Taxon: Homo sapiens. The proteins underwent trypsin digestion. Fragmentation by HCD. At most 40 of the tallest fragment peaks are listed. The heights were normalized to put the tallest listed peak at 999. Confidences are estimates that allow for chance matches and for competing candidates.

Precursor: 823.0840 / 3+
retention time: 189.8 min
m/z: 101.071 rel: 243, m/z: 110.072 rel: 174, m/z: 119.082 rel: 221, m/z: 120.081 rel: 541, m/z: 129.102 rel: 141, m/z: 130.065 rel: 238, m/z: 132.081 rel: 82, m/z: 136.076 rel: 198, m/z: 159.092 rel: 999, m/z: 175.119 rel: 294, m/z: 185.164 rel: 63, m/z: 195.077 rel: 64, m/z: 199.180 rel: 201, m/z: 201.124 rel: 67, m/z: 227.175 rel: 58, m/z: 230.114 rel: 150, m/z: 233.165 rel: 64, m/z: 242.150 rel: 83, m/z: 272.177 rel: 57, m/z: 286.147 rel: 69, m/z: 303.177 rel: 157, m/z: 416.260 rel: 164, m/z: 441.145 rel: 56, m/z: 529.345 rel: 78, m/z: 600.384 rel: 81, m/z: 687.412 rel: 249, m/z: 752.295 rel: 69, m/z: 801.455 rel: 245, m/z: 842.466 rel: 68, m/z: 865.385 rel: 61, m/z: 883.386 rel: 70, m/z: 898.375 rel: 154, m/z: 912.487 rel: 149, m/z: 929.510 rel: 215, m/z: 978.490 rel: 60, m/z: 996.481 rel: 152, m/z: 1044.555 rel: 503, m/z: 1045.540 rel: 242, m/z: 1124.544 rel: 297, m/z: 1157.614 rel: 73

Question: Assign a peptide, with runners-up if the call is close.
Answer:
1. ILN(deam)AHMDSLQWIDQNSALLQR (confidence 99%)

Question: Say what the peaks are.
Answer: [(159.09, "Imm-W"), (1044.56, "y9"), (1124.54, "b10"), (175.12, "y1"), (687.41, "y6"), (801.46, "y7"), (101.07, "Imm-Q"), (929.51, "y8"), (199.18, "a2"), (110.07, "Imm-H"), (416.26, "y3"), (303.18, "y2"), (996.48, "b9"), (912.49, "y8-NH3"), (242.15, "int(LQ)"), (600.38, "y5"), (529.35, "y4"), (1157.61, "y10"), (883.39, "b8"), (286.15, "y2-NH3"), (201.12, "int(SL)"), (865.39, "b8-H2O"), (227.18, "b2")]

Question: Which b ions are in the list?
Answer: b2, b8, b9 and b10.

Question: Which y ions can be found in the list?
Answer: y1, y2, y3, y4, y5, y6, y7, y8, y9 and y10.